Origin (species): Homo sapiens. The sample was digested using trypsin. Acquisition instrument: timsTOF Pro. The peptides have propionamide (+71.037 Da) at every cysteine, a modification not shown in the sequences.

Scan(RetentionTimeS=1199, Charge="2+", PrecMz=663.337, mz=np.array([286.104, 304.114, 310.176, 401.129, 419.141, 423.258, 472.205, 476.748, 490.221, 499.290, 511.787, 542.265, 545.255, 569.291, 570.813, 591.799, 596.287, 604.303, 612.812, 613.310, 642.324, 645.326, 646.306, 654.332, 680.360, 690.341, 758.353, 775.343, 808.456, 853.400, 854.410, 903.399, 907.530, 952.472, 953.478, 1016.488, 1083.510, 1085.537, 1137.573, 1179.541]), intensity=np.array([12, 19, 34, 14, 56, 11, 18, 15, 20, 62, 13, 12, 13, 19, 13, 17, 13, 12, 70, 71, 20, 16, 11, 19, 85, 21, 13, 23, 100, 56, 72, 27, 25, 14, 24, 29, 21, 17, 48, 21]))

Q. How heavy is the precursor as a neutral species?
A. 1324.659 Da, i.e. (m/z − 1.00728) × 2.

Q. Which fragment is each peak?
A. 310.176 -> y2 +YK, 423.258 -> y3 +I, 680.360 -> y5 +EQ, 808.456 -> y6 +K, 907.530 -> y7 +V, 511.787 -> y8^2 +D, 1137.573 -> y9 +D, 569.291 -> y9^2, 612.812 -> y10^2 +S, 304.114 -> b3 +TSD, 419.141 -> b4 +D, 646.306 -> b6 +VK, 775.343 -> b7 +E, 903.399 -> b8 +Q, 1016.488 -> b9 +I, 1179.541 -> b10 +Y, 604.303 -> y10-17^2, 286.104 -> b3-18, 401.129 -> b4-18, 654.332 -> precursor-18^2, 499.290 -> KEQI internal, 613.310 -> y10^2 iso1

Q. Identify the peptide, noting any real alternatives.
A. TSDDVKEQIYK
Match confidence: 99%